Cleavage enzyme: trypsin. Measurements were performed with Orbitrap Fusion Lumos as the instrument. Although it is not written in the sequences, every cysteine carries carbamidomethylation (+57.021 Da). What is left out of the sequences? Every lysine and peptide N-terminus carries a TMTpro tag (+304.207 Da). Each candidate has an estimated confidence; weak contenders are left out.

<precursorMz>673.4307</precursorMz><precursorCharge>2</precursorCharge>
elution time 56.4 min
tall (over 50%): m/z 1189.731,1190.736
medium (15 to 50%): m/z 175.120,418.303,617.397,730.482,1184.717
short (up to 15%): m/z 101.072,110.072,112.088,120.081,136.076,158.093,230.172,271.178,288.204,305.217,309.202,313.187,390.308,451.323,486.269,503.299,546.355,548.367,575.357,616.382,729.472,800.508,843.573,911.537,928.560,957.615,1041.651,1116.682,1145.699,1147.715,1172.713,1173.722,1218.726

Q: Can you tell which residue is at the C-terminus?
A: Arginine, symbol R.

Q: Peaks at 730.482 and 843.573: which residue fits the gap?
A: Gap: 113.091 | Match: leucine or isoleucine (L/I) | Residue mass: 113.084

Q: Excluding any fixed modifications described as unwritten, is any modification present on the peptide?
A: Nope.

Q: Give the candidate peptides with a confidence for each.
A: LQALLNTLR
Probability correct: 99%

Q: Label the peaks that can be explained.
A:
101.072,Imm-Q
112.088,Imm-R-NH3
158.093,y1-NH3
175.120,y1
271.178,y2-NH3
288.204,y2
305.217,cleaved tag
313.187,internal-QAL
390.308,a1
418.303,b1
486.269,y4-NH3
503.299,y4
546.355,b2
616.382,y5
617.397,b3
729.472,y6
730.482,b4
800.508,y7
843.573,b5
911.537,y8-NH3
928.560,y8
957.615,b6
1041.651,b7-NH3

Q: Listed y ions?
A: y1, y2, y4, y5, y6, y7 and y8.